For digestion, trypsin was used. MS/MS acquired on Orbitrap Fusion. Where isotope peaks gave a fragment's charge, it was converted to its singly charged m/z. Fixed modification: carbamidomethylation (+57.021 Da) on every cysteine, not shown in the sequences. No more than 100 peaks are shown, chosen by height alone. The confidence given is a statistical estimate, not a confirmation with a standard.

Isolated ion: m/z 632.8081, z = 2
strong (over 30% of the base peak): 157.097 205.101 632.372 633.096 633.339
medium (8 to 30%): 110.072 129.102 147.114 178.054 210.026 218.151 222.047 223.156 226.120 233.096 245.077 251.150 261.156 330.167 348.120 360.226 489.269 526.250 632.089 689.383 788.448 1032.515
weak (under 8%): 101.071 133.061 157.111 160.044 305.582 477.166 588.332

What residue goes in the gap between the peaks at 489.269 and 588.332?
The separation is 99.063, consistent with valine (V) at residue mass 99.068.

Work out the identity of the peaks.
ion	m/z
y1 +K	147.114
y2 +N	261.156
y3 +V	360.226
y4 +E	489.269
y5 +V	588.332
y6 +T	689.383
y7 +V	788.448
y9 +DE	1032.515
b2 +TM	233.096
b3 +D	348.120
b4 +E	477.166
y1-H2O	129.102
a2	205.101
internal DE	245.077
internal EVT	330.167

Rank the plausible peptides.
TMDEVTVEVNK
Reliability: 99%

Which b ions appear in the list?
b2, b3 and b4.

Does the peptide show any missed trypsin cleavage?
No missed sites.

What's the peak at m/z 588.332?
The peak at m/z 588.332 is y5: the last 5 residues (VEVNK), charge 1+.